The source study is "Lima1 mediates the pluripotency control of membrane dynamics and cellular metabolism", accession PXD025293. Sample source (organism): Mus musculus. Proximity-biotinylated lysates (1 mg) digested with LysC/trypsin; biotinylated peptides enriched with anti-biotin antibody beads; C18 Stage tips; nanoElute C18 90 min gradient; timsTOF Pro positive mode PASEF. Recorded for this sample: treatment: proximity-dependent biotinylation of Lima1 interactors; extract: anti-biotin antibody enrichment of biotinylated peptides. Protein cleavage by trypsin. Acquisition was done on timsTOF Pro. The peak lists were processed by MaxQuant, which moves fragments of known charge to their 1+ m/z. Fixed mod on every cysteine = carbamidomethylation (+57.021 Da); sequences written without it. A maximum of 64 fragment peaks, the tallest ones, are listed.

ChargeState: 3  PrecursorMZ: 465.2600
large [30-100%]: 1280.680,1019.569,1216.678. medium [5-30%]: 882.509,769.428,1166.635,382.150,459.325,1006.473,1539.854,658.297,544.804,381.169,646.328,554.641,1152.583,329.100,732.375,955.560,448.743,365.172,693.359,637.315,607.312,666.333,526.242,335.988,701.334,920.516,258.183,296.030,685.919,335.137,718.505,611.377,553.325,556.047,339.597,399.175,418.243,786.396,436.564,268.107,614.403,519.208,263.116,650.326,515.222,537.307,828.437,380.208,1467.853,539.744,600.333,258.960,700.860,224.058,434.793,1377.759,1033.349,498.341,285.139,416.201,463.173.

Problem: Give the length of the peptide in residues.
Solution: Its length is 11 residues.

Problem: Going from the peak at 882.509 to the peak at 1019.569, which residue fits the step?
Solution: The residue mass of histidine (H) is 137.059, which matches the gap of 137.060.

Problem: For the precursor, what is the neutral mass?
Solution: The expression (m/z − 1.00728) × 3 evaluates to 1392.758 Da.

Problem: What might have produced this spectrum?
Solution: LNFHLYM(ox)ALKK [99%]

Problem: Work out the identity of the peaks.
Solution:
y2-NH3: 258.183
int(NFH): 399.175
y4: 459.325
y6: 769.428
y7: 882.509
b8: 1006.473
y8: 1019.569
y9: 1166.635
y10-CH4SO: 1216.678
y10: 1280.680

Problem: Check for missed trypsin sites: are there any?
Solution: Yes: after K10 (1 in all).